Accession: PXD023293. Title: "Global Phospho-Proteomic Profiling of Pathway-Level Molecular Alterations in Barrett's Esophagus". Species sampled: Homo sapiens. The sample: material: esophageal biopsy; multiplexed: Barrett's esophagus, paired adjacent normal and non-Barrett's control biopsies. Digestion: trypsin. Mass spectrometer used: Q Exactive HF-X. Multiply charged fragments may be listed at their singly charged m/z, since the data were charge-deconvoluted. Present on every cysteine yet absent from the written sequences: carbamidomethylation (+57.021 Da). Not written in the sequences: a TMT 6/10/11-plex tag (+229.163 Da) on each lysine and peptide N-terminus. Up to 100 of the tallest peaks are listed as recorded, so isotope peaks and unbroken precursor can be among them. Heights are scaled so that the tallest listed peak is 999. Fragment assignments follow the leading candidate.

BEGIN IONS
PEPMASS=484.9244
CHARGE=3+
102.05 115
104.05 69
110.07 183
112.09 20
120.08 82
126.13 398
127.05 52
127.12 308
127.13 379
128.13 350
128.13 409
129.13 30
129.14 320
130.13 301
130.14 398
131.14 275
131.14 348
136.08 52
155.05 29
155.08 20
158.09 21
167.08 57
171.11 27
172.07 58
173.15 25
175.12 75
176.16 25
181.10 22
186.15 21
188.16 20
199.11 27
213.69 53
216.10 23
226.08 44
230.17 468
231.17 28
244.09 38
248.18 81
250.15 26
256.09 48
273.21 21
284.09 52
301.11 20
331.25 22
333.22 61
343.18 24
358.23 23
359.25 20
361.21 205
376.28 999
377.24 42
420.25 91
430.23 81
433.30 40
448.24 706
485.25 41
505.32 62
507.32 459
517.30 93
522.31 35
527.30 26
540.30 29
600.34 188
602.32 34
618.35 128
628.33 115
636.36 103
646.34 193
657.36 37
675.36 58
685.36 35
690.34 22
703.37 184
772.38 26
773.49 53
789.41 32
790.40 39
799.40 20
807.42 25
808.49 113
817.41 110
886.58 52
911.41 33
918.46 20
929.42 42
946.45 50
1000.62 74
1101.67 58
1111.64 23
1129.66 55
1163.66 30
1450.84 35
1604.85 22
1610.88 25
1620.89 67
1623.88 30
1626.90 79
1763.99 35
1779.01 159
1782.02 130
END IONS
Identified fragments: 102.05: E immonium, 104.05: M immonium, 126.13: reporter ion, 127.12: reporter ion, 127.13: reporter ion, 128.13: reporter ion, 128.13: reporter ion, 129.13: reporter ion, 129.14: reporter ion, 130.13: reporter ion, 130.14: reporter ion, 131.14: reporter ion, 131.14: reporter ion, 171.11: internal-PT-28, 172.07: internal-GN, 181.10: internal-PT-18, 199.11: internal-PT, 216.10: internal-NE-28, 226.08: internal-NE-18, 230.17: intact tag, 231.17: intact tag+i, 244.09: internal-NE, 301.11: internal-GNE, 333.22: a1, 359.25: y1-17, 361.21: b1, 376.28: y1, 420.25: a2, 430.23: b2-18, 448.24: b2, 507.32: y2, 517.30: a3, 618.35: y3-18, 628.33: b4-18, 636.36: y3, 646.34: b4, 685.36: b5-18, 703.37: b5, 789.41: y5-18, 790.40: y5-17, 799.40: b6-18, 807.42: y5, 817.41: b6, 918.46: a7, 929.42: b7-17, 946.45: b7
Candidate: MSPTGNEMK
Probability correct: 99%
Modifications: only the fixed ones
Monoisotopic mass: 1451.7518 Da
Mass error: -0.3 ppm
Explained intensity: 75%
Bond coverage: 7 of 8
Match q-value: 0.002
Neutral mass: 1451.751 Da
Order taken from the database: P3-T4